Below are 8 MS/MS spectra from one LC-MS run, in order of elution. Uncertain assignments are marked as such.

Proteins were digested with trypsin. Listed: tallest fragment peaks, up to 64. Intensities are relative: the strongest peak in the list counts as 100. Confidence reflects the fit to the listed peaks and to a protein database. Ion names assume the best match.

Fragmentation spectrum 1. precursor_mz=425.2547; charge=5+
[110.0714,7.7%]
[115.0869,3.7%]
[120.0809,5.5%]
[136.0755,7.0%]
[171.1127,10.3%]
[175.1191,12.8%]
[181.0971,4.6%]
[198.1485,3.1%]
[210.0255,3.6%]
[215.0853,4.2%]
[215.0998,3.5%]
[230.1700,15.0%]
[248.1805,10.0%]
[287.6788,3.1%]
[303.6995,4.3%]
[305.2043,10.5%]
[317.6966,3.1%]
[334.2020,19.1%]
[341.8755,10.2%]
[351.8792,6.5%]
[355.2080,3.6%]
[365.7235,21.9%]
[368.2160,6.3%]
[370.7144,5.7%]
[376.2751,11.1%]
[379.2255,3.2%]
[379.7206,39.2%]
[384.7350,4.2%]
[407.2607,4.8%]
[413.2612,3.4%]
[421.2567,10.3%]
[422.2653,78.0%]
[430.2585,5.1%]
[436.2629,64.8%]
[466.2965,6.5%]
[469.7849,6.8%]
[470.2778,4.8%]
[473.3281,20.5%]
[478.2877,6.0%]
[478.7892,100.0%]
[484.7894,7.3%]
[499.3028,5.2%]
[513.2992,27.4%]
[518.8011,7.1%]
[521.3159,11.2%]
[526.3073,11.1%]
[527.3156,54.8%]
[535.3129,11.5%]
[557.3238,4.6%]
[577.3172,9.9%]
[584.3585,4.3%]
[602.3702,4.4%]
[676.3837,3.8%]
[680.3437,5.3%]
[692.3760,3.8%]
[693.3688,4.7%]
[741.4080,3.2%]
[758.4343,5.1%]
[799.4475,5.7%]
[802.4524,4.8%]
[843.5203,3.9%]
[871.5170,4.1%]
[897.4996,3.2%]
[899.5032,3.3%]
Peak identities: 376.28 y1 +K(+229.16), 473.33 y2 +P, 602.37 y3 +E, 430.26 y5^2+ +TR, 478.79 y6^2+ +P, 527.32 y7^2+ +P, 351.88 y7^3+, 287.68 b3^2+ +(+229.16)-SRT, 758.43 b5 +PS, 379.72 b5^2+, 871.52 b6 +L, 436.26 b6^2+, 484.79 b7^2+ +P, 535.31 b8^2+ +T, 584.36 y3-H2O, 421.26 y5-H2O^2+, 469.78 y6-H2O^2+, 470.28 y6-NH3^2+, 518.80 y7-NH3^2+, 557.32 b3-NH3, 741.41 b5-NH3, 370.71 b5-H2O^2+, 526.31 b8-H2O^2+, 843.52 a6, 355.21 internal RTP, 230.17 intact tag
Interpretation: (+229.16)-SRTPSLPTPPTREPK(+229.16)
Confidence: very high, 99%

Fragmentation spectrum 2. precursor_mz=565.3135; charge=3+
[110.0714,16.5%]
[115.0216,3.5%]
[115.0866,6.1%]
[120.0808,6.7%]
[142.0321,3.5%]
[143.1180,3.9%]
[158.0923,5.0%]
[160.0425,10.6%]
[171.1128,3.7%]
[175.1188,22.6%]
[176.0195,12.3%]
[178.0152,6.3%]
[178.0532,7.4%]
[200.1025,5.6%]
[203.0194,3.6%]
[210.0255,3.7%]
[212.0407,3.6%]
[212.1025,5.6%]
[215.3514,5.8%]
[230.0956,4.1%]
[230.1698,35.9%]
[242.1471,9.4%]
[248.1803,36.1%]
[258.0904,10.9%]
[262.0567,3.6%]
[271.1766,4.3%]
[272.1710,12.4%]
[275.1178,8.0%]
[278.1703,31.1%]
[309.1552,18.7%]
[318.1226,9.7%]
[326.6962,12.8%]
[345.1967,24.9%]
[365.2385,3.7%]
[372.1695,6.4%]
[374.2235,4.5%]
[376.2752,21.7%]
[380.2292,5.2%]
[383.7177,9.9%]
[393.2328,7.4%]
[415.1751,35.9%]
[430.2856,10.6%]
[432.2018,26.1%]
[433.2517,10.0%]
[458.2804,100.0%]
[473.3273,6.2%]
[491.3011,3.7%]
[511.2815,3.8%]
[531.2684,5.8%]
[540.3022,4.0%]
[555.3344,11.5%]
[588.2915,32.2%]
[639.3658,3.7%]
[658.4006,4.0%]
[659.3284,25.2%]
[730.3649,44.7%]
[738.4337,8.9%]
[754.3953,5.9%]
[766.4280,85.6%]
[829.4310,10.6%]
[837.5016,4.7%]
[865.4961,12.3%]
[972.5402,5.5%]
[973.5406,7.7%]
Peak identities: 175.12 y1 +R, 432.20 y3 +PC(+57.02), 531.27 y4 +V, 588.29 y5 +G, 659.33 y6 +A, 730.36 y7 +A, 829.43 y8 +V, 345.20 b1 +(+229.16)-D, 458.28 b2 +I, 555.33 b3 +P, 766.43 b5 +PN, 865.50 b6 +V, 158.09 y1-NH3, 318.12 y2-NH3, 415.18 y3-NH3, 430.29 a2, 738.43 a5, 837.50 a6, 143.12 internal VA-CO, 171.11 internal VA, 200.10 internal AAG, 212.10 internal PN, 230.10 internal PC(+57.02)-CO, 242.15 internal VAA, 258.09 internal PC(+57.02), 309.16 internal PPN, 230.17 intact tag
Interpretation: (+229.16)-DIPPNVVAAGVPC(+57.02)R
Confidence: very high, 99%

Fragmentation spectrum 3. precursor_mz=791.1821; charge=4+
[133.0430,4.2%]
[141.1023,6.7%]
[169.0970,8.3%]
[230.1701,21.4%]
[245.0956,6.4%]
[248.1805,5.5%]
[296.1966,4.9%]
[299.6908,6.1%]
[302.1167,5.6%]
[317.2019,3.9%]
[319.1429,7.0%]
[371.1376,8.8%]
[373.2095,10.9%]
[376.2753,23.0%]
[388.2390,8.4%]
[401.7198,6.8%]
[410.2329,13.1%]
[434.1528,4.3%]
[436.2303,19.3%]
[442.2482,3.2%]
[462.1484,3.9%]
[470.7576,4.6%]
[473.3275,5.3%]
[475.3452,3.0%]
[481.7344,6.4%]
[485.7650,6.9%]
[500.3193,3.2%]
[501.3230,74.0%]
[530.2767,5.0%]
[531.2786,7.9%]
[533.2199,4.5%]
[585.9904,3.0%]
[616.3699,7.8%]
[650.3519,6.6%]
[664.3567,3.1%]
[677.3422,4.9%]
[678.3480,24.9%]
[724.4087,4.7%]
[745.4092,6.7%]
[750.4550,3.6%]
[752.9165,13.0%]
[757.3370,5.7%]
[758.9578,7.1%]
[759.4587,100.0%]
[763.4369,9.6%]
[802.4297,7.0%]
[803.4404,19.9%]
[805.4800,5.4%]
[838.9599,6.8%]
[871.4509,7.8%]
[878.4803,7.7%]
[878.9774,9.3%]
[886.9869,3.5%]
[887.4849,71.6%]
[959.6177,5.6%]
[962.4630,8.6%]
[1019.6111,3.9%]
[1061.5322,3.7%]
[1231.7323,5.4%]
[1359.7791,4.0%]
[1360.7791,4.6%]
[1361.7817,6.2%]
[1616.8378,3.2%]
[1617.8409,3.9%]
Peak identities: 376.28 y1 +K(+229.16), 959.62 y7, 1231.73 y10 +SNA, 616.37 y10^2+, 1360.78 y11 +E, 724.41 y12^2+ +S, 752.92 y13^2+ +G, 803.44 y14^2+ +T, 838.96 y15^2+ +A, 887.48 y16^2+ +P, 317.20 b1 +(+229.16)-S, 388.24 b2 +A, 501.32 b3 +I, 745.41 b5 +PM(+15.99), 802.43 b6 +G, 962.46 b7 +C(+57.02), 1061.53 b8 +V, 878.48 y16-H2O^2+, 878.98 y16-NH3^2+, 473.33 a3, 141.10 internal PA-CO, 169.10 internal PA, 245.10 internal PM(+15.99), 302.12 internal PM(+15.99)G, 462.15 internal PM(+15.99)GC(+57.02), 133.04 immonium C(cam), 230.17 intact tag, 1361.78 y11 isotope
Interpretation: (+229.16)-SAIPM(+15.99)GC(+57.02)VLTLPATGSESNAGAVISRK(+229.16)
Confidence: very high, 99%

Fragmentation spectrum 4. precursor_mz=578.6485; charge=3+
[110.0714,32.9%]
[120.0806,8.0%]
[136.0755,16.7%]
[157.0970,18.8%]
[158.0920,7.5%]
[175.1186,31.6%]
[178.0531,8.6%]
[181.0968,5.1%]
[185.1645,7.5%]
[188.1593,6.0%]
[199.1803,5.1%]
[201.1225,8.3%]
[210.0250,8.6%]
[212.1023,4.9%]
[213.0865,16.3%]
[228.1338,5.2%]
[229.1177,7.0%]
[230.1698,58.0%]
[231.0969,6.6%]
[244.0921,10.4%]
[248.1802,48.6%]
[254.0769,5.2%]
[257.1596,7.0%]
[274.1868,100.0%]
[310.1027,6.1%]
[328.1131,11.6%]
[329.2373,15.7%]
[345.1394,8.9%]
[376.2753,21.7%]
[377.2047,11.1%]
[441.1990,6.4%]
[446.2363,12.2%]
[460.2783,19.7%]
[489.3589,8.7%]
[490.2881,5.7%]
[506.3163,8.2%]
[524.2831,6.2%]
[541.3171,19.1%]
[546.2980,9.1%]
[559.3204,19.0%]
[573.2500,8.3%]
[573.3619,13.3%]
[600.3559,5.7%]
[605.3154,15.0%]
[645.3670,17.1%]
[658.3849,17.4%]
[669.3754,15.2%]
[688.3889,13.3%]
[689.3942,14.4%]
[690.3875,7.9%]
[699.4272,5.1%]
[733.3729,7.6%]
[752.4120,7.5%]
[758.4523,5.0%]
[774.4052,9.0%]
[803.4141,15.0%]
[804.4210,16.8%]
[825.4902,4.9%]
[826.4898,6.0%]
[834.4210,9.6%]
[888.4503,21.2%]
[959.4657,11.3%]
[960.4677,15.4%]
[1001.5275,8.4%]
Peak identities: 175.12 y1 +R, 274.19 y2 +V, 446.24 y4 +GD, 559.32 y5 +I, 658.38 y6 +V, 329.24 b1 +(+229.16)-V, 460.28 b2 +M, 573.36 b3 +I, 688.39 b4 +D, 803.41 b5 +D, 158.09 y1-NH3, 257.16 y2-NH3, 959.47 b7-H2O, 230.17 intact tag
Interpretation: (+229.16)-VMIDDSSVVIGDVR
Confidence: very high, 99%

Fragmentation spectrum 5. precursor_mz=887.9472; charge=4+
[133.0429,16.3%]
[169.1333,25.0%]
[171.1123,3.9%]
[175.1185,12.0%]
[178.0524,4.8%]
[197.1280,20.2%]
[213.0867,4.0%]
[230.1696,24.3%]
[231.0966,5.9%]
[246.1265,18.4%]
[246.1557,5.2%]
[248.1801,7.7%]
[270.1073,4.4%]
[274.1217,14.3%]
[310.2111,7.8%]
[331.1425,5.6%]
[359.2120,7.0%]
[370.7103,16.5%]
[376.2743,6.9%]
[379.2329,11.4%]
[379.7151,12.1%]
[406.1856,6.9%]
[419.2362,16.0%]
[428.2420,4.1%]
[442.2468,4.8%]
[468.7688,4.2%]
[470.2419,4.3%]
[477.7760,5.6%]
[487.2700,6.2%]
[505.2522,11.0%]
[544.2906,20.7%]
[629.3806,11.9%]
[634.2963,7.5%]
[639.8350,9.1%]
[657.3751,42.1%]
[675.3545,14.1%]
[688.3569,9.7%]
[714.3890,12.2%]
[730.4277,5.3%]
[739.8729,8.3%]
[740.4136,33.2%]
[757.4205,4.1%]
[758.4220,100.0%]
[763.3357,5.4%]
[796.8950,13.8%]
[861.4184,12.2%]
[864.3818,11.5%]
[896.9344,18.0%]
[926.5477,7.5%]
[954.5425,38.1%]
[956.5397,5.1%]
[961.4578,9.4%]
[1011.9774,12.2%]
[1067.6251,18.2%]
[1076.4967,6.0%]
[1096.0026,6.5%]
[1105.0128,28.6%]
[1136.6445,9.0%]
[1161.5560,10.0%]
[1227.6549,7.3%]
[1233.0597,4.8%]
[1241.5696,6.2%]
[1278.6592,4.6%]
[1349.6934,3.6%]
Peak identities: 175.12 y1 +R, 246.16 y2 +A, 406.19 y3 +C(+57.02), 505.25 y4 +V, 634.30 y5 +E, 763.34 y6 +E, 864.38 y7 +T, 1278.66 y9 +GK(+229.16), 639.84 y9^2+, 1349.69 y10 +A, 675.35 y10^2+, 739.87 y11^2+ +E, 796.90 y12^2+ +N, 861.42 y13^2+ +E, 896.93 y14^2+ +A, 961.46 y15^2+ +E, 1011.98 y16^2+ +T, 1076.50 y17^2+ +E, 1105.01 y18^2+ +G, 1161.56 y19^2+ +I, 1241.57 y20^2+ +C(+57.02), 359.21 b1 +(+229.16)-E, 487.27 b2 +Q, 544.29 b3 +G, 657.38 b4 +L, 758.42 b5 +T, 954.54 b7 +PV, 1067.63 b8 +L, 1227.65 b9 +C(+57.02), 1096.00 y18-H2O^2+, 1233.06 y20-NH3^2+, 470.24 b2-NH3, 740.41 b5-H2O, 629.38 a4, 730.43 a5, 926.55 a7, 169.13 internal PV-CO, 171.11 internal GL, 197.13 internal PV, 213.09 internal ET-H2O, 231.10 internal ET, 246.13 internal LC(+57.02)-CO, 274.12 internal LC(+57.02), 310.21 internal PVL, 331.14 internal C(+57.02)IG, 133.04 immonium C(cam), 230.17 intact tag
Interpretation: (+229.16)-EQGLTPVLC(+57.02)IGETEAENEAGK(+229.16)TEEVC(+57.02)AR
Confidence: very high, 99%

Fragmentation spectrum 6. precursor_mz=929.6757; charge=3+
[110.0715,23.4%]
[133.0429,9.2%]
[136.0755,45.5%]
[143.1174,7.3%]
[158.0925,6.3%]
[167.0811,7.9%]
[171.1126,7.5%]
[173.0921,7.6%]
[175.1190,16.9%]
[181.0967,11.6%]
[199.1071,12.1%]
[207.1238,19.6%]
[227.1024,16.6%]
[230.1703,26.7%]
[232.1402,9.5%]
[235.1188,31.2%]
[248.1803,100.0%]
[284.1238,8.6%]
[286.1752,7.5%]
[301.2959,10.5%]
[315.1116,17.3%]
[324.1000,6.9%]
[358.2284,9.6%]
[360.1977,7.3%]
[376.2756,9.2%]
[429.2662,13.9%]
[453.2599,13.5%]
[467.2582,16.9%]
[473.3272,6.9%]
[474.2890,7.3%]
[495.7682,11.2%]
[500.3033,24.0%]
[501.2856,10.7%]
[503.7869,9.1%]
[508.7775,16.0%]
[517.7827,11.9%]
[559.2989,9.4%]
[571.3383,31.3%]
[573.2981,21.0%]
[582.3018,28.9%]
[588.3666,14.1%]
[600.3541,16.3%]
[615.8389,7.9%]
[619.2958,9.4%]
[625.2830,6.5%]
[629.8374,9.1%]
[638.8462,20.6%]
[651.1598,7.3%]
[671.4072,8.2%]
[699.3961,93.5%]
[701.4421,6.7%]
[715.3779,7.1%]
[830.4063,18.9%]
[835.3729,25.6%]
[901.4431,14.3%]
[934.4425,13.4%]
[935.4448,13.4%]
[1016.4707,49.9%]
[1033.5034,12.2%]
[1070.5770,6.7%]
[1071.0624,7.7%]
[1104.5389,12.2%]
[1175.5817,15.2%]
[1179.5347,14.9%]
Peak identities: -
Interpretation: no reliable match

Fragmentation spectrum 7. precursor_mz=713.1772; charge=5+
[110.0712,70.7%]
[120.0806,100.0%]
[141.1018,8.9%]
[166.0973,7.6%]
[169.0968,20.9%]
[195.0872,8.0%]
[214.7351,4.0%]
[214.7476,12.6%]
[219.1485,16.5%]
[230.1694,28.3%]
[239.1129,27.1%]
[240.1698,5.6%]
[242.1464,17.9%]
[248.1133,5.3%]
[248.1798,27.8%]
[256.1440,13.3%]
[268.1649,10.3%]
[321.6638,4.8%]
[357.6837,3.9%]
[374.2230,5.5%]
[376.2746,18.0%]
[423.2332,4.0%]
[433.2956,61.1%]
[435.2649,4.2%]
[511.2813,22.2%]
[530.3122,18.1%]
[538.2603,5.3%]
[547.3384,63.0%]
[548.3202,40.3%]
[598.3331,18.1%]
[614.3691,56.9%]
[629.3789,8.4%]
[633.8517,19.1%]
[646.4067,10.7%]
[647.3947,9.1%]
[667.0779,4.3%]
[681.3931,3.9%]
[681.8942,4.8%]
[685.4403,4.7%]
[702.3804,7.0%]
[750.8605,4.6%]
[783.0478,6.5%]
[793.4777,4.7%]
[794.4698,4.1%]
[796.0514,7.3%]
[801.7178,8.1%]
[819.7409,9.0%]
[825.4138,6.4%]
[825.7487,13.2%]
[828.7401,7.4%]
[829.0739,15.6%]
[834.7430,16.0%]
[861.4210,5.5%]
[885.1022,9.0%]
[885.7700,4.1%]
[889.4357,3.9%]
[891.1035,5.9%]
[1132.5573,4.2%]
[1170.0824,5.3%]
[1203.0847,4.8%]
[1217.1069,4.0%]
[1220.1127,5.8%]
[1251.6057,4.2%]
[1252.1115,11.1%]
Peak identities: 376.27 y1 +K(+229.16), 433.30 y2 +G, 547.34 y3 +N, 646.41 y4 +V, 793.48 y5 +F, 750.86 b12^2+, 801.72 b20^3+, 1251.61 b21^2+ +V, 834.74 b21^3+, 530.31 y3-NH3, 629.38 y4-NH3, 141.10 internal PA-CO, 169.10 internal PA, 268.16 internal VPA, 110.07 immonium H, 120.08 immonium F, 230.17 intact tag, 1252.11 b21^2+ isotope
Interpretation: (+229.16)-HTAIDGGTFQNEITDRNVM(+15.99)GVPAVFVNGK(+229.16)
Confidence: high, 90%

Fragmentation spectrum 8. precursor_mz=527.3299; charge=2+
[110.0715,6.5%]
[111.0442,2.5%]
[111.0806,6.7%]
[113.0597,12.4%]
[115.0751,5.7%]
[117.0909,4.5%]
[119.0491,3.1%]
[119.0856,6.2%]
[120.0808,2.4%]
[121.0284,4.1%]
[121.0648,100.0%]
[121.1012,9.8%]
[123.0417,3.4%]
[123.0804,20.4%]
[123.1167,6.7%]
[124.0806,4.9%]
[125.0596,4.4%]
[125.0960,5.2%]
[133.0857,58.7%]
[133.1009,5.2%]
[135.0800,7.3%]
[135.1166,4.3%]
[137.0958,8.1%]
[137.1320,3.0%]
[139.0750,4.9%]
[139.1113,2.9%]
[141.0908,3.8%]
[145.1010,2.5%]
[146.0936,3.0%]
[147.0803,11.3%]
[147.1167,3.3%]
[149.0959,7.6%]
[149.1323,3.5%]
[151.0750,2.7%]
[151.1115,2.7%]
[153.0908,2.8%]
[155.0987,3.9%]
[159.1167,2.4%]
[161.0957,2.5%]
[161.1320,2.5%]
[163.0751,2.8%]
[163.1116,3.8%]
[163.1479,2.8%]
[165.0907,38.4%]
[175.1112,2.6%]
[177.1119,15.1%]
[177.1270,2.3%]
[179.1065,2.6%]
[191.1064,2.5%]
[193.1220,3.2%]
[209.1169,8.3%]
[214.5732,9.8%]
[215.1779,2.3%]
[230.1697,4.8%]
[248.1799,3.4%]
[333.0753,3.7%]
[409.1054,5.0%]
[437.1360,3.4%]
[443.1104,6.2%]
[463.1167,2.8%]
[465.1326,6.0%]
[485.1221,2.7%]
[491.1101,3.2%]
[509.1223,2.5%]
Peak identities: -
Interpretation: no confident match